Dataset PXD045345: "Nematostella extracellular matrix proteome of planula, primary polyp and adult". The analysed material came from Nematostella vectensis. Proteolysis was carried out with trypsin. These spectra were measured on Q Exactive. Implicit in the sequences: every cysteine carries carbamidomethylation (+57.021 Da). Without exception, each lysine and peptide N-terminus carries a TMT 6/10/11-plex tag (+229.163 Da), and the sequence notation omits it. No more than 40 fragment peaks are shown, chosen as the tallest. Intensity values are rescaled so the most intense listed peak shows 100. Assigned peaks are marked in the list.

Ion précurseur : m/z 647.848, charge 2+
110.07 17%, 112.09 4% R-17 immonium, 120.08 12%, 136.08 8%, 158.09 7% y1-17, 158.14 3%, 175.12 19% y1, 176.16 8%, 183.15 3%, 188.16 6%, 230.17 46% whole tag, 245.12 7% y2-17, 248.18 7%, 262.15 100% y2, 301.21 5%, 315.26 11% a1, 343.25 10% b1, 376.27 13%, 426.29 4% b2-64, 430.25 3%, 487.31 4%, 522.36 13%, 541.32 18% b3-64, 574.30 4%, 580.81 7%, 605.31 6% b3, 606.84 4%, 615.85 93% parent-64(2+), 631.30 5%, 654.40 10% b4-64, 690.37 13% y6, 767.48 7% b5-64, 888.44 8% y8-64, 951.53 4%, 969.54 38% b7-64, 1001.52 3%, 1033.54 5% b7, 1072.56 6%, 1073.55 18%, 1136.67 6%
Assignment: LM[Oxidation]DLLSDSR
Probability correct: 99%
Modifications: oxidation on M2 | Elemental formula: C51[13C]4H96N13[15N]O19S | Calculated mass: 1293.6801 Da | Matched intensity: 72% | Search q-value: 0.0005 | From protein: Vesicle tethering protein Uso1/P115-like head domain-containing protein (NEMVEDRAFT_v1g181511, A7RSQ0) | Residues: 175-183 | Taxon: Nematostella vectensis | Precursor neutral mass: 1293.681 Da